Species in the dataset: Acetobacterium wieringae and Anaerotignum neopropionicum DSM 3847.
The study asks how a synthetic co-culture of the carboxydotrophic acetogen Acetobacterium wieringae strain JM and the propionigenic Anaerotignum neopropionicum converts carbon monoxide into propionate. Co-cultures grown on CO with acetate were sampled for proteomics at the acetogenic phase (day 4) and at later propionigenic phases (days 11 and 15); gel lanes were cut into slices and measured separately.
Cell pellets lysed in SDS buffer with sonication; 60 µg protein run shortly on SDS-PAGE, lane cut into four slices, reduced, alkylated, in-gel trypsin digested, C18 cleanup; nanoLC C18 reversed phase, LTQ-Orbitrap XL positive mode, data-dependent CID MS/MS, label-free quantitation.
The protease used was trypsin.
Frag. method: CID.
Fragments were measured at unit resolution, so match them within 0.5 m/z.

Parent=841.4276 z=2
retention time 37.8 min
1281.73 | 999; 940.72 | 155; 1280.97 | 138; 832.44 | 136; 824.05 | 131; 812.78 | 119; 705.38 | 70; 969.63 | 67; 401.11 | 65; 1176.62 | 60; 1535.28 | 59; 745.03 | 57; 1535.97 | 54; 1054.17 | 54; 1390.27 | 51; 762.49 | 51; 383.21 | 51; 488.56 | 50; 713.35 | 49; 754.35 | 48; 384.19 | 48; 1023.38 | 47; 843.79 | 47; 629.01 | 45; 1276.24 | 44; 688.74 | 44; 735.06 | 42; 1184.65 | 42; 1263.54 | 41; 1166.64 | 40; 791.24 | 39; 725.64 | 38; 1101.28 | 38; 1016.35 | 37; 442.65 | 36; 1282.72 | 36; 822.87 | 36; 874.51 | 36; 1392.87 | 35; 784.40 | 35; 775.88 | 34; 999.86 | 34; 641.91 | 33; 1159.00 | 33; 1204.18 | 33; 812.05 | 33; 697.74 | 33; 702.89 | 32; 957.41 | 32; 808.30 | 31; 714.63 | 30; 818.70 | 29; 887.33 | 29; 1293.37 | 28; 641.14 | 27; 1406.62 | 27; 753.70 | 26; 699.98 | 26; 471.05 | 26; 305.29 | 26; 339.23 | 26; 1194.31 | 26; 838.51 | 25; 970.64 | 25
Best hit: GTNQPYFDASIVLEK
Certainty: secure
Alternatives: -
Modifications: none
Molecular formula: C76H116N18O25
Monoisotopic mass: 1680.8359 Da
Precursor error: +2.8 ppm
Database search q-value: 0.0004
Protein match: Trifunctional nucleotide phosphoesterase protein YfkN (yfkN, A0A136WB94)
Protein positions: 143-157
Protein's organism: Anaerotignum neopropionicum
Labelled peaks:
1281.73 | 999 y_11; 940.72 | 155 unknown; 1280.97 | 138 unknown; 832.44 | 136 p-18^2; 824.05 | 131 unknown; 812.78 | 119 y_14^2; 705.38 | 70 unknown; 969.63 | 67 unknown; 401.11 | 65 b_4; 1176.62 | 60 b_11-18; 1535.28 | 59 unknown; 745.03 | 57 unknown; 1535.97 | 54 b_14; 1054.17 | 54 unknown; 1390.27 | 51 unknown; 762.49 | 51 y_13^2; 383.21 | 51 b_4-18; 488.56 | 50 unknown; 713.35 | 49 unknown; 754.35 | 48 unknown; 384.19 | 48 unknown; 1023.38 | 47 unknown; 843.79 | 47 unknown; 629.01 | 45 unknown; 1276.24 | 44 unknown; 688.74 | 44 unknown; 735.06 | 42 unknown; 1184.65 | 42 y_10; 1263.54 | 41 unknown; 1166.64 | 40 unknown; 791.24 | 39 unknown; 725.64 | 38 unknown; 1101.28 | 38 unknown; 1016.35 | 37 unknown; 442.65 | 36 unknown; 1282.72 | 36 y_11 M+1; 822.87 | 36 unknown; 874.51 | 36 y_8; 1392.87 | 35 unknown; 784.40 | 35 unknown; 775.88 | 34 unknown; 999.86 | 34 unknown; 641.91 | 33 unknown; 1159.00 | 33 unknown; 1204.18 | 33 unknown; 812.05 | 33 unknown; 697.74 | 33 unknown; 702.89 | 32 unknown; 957.41 | 32 unknown; 808.30 | 31 b_7; 714.63 | 30 unknown; 818.70 | 29 unknown; 887.33 | 29 unknown; 1293.37 | 28 unknown; 641.14 | 27 unknown; 1406.62 | 27 b_13; 753.70 | 26 unknown; 699.98 | 26 unknown; 471.05 | 26 unknown; 305.29 | 26 unknown; 339.23 | 26 unknown; 1194.31 | 26 unknown; 838.51 | 25 unknown; 970.64 | 25 unknown